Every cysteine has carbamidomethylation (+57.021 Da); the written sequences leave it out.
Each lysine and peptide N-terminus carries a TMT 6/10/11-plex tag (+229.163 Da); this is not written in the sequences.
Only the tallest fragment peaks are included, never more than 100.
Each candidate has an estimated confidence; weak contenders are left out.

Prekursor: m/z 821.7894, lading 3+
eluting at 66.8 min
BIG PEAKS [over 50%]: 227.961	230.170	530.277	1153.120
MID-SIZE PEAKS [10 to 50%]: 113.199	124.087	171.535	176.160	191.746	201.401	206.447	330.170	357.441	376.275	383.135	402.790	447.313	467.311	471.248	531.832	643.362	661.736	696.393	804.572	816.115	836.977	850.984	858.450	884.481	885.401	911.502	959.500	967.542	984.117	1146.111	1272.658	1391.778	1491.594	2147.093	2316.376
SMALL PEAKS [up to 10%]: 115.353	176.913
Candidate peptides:
1. ANDLSQTLAEEEEKAK | 0.99
Mass error: -0.4 ppm; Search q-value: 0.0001
Annotated peaks:
| m/z | ion |
|---|---|
| 376.275 | y_1 |
| 447.313 | y_2 |
| 804.572 | y_3 |
| 402.790 | y_3²⁺ |
| 467.311 | y_4²⁺ |
| 531.832 | y_5²⁺ |
| 1391.778 | y_8 |
| 696.393 | y_8²⁺ |
| 967.542 | y_13²⁺ |
| 530.277 | b_3 |
| 643.362 | b_4 |
| 858.450 | b_6 |
| 959.500 | b_7 |
| 1272.658 | b_10 |
| 816.115 | parent-NH3³⁺ |
| 230.170 | tag ion |

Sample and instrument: Source organism: Drosophila melanogaster. The sample: material: embryos; time: 18-24 h after egg laying; extract: anti-HA immunoprecipitation; mixed conditions: BRWD3-HA IP and Oregon-R control IP, 3 replicates each. Digest: trypsin. Data were collected with HCD fragmentation on Orbitrap Fusion.